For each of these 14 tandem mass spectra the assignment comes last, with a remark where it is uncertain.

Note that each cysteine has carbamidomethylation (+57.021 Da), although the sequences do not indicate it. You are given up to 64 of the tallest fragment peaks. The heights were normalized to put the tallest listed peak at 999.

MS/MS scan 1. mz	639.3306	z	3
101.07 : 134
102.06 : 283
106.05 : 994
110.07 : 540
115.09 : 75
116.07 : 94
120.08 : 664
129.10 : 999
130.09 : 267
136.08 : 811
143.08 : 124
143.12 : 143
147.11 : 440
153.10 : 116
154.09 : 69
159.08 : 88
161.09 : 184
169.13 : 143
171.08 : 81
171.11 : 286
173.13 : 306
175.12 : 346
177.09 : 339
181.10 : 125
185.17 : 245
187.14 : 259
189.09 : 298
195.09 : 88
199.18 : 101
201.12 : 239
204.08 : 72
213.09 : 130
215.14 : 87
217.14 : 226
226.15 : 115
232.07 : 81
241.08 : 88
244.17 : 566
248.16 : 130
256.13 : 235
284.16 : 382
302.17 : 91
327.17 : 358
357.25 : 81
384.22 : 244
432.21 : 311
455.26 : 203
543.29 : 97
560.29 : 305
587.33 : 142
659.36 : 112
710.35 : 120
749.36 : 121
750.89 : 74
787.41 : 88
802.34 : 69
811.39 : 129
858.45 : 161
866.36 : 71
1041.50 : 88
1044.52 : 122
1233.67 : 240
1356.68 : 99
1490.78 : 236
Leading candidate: no confident match

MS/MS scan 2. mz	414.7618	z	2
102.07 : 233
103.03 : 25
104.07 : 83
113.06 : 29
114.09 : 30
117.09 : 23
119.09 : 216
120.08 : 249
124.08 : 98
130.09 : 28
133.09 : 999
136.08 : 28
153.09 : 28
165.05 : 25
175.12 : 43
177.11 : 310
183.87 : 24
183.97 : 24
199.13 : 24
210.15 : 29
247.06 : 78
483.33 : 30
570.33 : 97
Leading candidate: none found

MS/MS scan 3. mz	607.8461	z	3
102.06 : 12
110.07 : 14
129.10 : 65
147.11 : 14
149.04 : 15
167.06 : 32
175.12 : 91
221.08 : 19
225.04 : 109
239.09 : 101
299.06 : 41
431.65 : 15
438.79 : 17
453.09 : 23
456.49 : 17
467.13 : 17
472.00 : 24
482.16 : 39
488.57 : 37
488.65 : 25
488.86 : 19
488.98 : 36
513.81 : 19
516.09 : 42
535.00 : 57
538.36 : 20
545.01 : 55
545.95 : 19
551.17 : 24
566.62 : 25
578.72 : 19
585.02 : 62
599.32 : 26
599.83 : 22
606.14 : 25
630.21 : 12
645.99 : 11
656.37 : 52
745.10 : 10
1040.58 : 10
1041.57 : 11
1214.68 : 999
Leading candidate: unassigned

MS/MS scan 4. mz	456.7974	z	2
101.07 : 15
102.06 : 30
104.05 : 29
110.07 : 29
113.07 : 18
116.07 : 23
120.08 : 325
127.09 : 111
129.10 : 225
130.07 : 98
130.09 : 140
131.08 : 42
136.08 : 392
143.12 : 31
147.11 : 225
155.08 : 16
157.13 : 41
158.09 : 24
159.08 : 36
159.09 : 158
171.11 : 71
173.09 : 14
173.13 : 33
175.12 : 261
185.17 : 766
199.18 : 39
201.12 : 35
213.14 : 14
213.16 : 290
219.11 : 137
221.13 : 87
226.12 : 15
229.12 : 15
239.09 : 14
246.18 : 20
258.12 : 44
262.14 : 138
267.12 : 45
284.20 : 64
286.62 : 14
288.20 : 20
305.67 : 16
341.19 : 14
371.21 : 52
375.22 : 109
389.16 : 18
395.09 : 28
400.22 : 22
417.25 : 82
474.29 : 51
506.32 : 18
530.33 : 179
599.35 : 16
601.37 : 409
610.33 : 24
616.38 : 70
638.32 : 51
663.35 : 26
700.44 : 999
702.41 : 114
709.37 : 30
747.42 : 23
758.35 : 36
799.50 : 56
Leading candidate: LVVALLER
ID confidence: 95%
Labelled peaks: 102.06 = E immonium, 143.12 = internal VA-CO, 158.09 = y1-NH3+, 171.11 = internal VA, 175.12 = y1+, 185.17 = a2+, 213.16 = b2+, 284.20 = internal VAL, 400.22 = y3-NH3+, 417.25 = y3+, 530.33 = y4+, 601.37 = y5+, 700.44 = y6+, 799.50 = y7+

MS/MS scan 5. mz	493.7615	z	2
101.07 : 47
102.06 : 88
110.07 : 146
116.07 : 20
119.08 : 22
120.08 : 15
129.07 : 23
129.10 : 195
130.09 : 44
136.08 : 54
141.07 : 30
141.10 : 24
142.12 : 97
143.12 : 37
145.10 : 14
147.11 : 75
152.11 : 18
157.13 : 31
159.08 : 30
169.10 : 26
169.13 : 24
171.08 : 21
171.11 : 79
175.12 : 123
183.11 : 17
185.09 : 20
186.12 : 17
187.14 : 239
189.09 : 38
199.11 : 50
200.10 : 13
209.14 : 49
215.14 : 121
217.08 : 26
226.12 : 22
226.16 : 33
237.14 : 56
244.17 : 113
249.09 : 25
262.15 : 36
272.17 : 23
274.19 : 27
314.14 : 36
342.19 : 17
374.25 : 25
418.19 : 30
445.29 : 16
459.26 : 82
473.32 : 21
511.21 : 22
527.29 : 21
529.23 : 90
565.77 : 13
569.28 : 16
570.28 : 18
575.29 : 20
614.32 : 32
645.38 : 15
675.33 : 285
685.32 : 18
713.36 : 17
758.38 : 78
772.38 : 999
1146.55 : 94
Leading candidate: ITPTDSQPK
ID confidence: 85%
Runners-up: none of these, probability 15%
Labelled peaks: 101.07 = Q immonium, 129.10 = y1-H2O+, 130.09 = y1-NH3+, 147.11 = y1+, 171.11 = internal TP-CO, 187.14 = a2+, 189.09 = internal TD-CO, 199.11 = internal TP, 215.14 = b2+, 217.08 = internal TD, 226.12 = internal QP, 226.16 = y2-H2O+, 244.17 = y2+, 314.14 = internal PTD, 459.26 = y4+, 529.23 = internal PTDSQ, 675.33 = y6+, 772.38 = y7+

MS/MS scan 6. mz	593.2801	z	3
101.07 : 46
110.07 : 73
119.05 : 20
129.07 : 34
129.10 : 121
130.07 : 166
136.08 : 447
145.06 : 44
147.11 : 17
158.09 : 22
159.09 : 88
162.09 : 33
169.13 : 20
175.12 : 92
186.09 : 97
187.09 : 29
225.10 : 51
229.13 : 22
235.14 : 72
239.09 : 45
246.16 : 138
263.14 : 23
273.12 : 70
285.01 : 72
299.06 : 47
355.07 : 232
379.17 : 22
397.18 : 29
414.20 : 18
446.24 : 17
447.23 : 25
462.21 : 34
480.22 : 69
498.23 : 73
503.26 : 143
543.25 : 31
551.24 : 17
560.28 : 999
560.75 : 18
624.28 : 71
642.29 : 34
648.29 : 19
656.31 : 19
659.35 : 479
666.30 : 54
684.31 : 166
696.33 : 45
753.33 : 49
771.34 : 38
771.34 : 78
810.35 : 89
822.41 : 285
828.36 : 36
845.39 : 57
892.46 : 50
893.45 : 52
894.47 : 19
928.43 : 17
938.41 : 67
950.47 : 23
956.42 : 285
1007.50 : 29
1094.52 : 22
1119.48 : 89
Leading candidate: unidentified

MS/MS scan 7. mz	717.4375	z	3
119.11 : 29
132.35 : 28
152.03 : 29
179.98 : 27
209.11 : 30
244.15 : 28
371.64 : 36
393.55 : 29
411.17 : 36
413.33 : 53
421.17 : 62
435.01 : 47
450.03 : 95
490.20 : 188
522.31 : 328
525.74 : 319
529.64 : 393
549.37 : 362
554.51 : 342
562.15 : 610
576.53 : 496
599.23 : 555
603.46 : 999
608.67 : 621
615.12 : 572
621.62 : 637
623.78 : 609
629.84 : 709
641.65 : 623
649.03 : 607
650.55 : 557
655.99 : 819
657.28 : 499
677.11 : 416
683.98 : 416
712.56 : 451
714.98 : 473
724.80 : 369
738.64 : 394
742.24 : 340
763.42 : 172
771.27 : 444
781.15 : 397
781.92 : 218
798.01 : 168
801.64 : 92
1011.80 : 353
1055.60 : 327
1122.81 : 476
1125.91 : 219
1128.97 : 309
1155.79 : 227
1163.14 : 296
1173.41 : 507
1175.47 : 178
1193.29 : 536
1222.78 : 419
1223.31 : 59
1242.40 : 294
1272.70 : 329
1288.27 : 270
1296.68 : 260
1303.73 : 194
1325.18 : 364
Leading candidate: none found

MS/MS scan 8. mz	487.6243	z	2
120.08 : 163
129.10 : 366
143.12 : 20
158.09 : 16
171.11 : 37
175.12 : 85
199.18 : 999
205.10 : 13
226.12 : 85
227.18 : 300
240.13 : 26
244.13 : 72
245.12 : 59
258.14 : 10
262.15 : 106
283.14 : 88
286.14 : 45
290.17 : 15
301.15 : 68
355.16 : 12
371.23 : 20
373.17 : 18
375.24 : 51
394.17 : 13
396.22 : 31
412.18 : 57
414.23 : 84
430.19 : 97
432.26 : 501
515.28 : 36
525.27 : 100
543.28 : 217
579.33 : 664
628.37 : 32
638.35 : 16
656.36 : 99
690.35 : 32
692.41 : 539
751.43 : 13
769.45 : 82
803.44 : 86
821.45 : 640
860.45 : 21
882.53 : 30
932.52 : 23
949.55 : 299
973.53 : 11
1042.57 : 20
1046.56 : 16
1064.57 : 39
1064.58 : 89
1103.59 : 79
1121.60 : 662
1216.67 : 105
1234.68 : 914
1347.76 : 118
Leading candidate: not identified

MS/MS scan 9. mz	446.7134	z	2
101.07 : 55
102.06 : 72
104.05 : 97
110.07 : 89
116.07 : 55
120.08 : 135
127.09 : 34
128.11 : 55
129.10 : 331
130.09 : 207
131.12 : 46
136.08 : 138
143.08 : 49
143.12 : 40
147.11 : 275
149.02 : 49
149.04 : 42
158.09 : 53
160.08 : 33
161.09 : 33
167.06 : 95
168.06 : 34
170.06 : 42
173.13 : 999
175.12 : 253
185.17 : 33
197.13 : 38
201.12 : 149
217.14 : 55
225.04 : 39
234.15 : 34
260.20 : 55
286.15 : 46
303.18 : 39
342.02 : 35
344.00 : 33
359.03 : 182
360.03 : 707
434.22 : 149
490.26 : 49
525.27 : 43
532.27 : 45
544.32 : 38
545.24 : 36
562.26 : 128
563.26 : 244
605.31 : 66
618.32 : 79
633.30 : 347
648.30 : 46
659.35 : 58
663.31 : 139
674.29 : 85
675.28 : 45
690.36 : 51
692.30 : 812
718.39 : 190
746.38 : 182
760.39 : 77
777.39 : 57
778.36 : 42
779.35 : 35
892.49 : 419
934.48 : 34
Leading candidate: SIEEMQR
ID confidence: 90%
Labelled peaks: 101.07 = Q immonium, 102.06 = E immonium, 104.05 = M immonium, 158.09 = y1-NH3+, 173.13 = a2+, 175.12 = y1+, 201.12 = b2+, 286.15 = y2-NH3+, 303.18 = y2+, 434.22 = y3+, 563.26 = y4+, 674.29 = y5-H2O+, 675.28 = y5-NH3+, 692.30 = y5+

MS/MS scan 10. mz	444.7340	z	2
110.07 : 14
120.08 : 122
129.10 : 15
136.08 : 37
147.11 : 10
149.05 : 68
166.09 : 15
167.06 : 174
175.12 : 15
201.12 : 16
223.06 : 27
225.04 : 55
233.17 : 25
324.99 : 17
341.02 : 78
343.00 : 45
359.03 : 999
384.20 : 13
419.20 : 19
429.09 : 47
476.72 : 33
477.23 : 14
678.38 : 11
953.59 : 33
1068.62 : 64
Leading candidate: not identified

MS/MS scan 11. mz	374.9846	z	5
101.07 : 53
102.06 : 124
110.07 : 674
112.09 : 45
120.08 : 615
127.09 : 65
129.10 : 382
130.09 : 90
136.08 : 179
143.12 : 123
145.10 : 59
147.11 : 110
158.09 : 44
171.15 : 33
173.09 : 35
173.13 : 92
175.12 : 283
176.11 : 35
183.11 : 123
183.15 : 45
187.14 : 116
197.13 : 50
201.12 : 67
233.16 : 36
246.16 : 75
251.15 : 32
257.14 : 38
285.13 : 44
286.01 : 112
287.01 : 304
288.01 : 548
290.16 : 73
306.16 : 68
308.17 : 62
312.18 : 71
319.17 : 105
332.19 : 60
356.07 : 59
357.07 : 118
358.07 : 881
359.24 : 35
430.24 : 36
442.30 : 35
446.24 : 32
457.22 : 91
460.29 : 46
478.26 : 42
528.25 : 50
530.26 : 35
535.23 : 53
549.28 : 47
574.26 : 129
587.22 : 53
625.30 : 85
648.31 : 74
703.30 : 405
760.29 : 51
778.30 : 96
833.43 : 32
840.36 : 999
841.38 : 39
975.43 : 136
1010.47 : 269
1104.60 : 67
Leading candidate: no peptide assigned

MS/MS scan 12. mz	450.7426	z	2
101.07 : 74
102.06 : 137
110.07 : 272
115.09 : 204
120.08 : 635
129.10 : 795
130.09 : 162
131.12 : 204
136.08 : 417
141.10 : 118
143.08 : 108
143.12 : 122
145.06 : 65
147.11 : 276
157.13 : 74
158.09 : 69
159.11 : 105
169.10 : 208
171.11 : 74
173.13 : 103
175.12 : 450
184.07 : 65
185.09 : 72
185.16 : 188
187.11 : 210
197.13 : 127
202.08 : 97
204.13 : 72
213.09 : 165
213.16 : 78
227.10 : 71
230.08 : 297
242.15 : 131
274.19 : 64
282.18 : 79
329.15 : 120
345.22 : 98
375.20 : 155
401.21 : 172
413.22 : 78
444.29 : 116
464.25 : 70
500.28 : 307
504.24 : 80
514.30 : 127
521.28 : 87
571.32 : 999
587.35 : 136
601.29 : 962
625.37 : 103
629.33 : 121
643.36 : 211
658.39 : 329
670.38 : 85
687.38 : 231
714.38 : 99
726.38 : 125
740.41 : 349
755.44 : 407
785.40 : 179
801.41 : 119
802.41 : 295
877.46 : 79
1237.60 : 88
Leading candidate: VSLPEGGNK
ID confidence: 98%
Labelled peaks: 102.06 = E immonium, 129.10 = y1-H2O+, 130.09 = y1-NH3+, 147.11 = y1+, 159.11 = a2+, 169.10 = b2-H2O+, 187.11 = b2+, 282.18 = b3-H2O+, 375.20 = y4+, 504.24 = y5+, 601.29 = y6+, 714.38 = y7+, 801.41 = y8+

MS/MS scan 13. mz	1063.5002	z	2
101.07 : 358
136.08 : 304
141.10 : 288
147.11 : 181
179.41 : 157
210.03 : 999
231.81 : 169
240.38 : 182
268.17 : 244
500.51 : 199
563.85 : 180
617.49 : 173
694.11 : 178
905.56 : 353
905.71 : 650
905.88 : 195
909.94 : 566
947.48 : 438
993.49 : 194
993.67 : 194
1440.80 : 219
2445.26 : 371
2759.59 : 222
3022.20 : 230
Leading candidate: unidentified

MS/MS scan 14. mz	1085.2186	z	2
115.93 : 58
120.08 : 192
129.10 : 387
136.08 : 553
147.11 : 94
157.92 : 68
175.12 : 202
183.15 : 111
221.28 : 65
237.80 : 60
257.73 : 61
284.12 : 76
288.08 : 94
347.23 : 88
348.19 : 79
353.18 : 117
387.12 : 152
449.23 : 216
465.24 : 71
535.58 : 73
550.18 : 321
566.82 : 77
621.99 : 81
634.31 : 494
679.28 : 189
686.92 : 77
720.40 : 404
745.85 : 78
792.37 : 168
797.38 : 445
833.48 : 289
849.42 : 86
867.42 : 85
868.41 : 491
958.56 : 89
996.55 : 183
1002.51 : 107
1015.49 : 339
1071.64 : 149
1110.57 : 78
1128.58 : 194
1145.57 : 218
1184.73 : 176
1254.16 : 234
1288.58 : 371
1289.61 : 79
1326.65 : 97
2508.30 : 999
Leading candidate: unknown

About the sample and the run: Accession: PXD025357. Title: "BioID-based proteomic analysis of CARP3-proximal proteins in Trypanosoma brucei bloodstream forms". The origin of the sample is Trypanosoma brucei. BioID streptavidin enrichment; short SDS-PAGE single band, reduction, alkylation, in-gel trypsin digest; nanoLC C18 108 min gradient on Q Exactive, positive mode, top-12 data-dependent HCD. The protease here was trypsin. Instrument: Q Exactive. Peaks come from MaxQuant's processed lists, in which most multiply charged fragments are given as 1+.